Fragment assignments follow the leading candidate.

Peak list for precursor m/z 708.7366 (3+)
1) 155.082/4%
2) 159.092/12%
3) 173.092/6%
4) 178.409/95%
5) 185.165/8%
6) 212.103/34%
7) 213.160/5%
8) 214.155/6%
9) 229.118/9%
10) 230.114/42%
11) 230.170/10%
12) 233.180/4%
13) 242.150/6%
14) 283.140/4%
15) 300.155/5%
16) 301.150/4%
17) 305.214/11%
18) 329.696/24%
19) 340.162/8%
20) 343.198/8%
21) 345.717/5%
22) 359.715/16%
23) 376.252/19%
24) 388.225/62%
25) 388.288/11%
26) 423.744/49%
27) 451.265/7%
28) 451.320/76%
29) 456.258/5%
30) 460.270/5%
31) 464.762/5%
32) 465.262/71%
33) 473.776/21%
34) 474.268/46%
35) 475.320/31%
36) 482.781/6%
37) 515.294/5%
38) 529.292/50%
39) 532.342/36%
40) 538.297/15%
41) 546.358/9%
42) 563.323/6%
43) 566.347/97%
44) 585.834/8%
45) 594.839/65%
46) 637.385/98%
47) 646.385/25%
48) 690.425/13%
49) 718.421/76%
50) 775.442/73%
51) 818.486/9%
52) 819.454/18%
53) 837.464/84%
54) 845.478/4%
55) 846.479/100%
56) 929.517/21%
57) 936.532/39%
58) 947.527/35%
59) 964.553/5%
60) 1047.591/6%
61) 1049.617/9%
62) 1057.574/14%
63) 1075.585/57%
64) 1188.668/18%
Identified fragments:
451.320,y1
566.347,y2
637.385,y3
837.464,y5
936.532,y6
1049.617,y7
376.252,b1
475.320,b2
532.342,b3
718.421,b4
775.442,b5
846.479,b6
947.527,b7
1075.585,b8
1188.668,b9
819.454,y5-H2O
929.517,b7-H2O
1057.574,b8-H2O
690.425,a4
818.486,a6
1047.591,a8
155.082,int AT-H2O
173.092,int AT
185.165,int LV-CO
212.103,int TQ-H2O
213.160,int LV
214.155,int QL-CO
229.118,int VE
230.114,int TQ
242.150,int QL
283.140,int ATQ-H2O
300.155,int VEA
301.150,int ATQ
343.198,int TQL
159.092,immonium W
305.214,cleaved tag
Leading candidate: [TMTpro]-AVGWGATQLVEAADK[TMTpro]
Est. probability: 99%
Mods: a TMTpro tag on the N-terminus and a TMTpro tag on K15 | Elemental formula: C83[13C]14H156N20[15N]4O28 | Species: Homo sapiens | Precursor neutral mass: 2123.188 Da

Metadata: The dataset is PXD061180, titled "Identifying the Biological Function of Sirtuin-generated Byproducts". Sample origin: Homo sapiens. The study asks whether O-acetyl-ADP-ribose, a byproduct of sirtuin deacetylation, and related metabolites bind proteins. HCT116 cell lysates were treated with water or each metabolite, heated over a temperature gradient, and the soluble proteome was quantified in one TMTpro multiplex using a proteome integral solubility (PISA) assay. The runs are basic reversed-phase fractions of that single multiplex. Protease: trypsin. Mass spectrometer Orbitrap Fusion Lumos, fragmentation HCD.